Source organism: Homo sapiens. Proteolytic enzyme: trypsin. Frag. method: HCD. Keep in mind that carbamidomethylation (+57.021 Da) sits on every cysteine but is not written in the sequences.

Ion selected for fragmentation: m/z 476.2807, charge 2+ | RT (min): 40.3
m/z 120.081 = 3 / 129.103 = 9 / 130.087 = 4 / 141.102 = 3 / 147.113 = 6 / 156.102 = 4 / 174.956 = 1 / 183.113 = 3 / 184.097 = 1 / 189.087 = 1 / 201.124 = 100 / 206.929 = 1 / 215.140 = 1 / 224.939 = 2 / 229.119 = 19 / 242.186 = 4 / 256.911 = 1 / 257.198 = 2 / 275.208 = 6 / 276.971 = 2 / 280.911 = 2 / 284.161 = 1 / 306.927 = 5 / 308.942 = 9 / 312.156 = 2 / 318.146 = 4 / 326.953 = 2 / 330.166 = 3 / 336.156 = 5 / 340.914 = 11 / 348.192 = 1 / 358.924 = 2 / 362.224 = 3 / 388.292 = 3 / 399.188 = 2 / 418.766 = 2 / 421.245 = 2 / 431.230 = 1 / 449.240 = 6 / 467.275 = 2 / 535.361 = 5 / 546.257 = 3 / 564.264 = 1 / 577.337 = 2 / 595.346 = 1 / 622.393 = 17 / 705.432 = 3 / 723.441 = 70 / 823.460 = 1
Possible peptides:
1. DITSFLKK: 99%
Share of listed intensity explained: 83%; Cleavages seen: 7 of 7; From protein: Cytochrome P450 2U1 (CYP2U1, Q7Z449); Protein positions: 293-300; Observed mass: 950.547 Da; Order taken from the database: none
Peaks accounted for:
  120.081 imm(F)
  129.103 y1-H2O
  130.087 y1-NH3
  147.113 y1
  189.087 TS internal
  201.124 a2
  215.140 IT internal
  229.119 b2
  242.186 LK internal
  257.198 y2-H2O
  275.208 y2
  312.156 b3-H2O
  318.146 TSF-H2O internal
  330.166 b3
  336.156 TSF internal
  348.192 SFL internal
  362.224 y6++
  388.292 y3
  399.188 b4-H2O
  418.766 y7++
  449.240 ITSF internal
  467.275 precursor-H2O++
  535.361 y4
  546.257 b5-H2O
  564.264 b5
  622.393 y5
  705.432 y6-H2O
  723.441 y6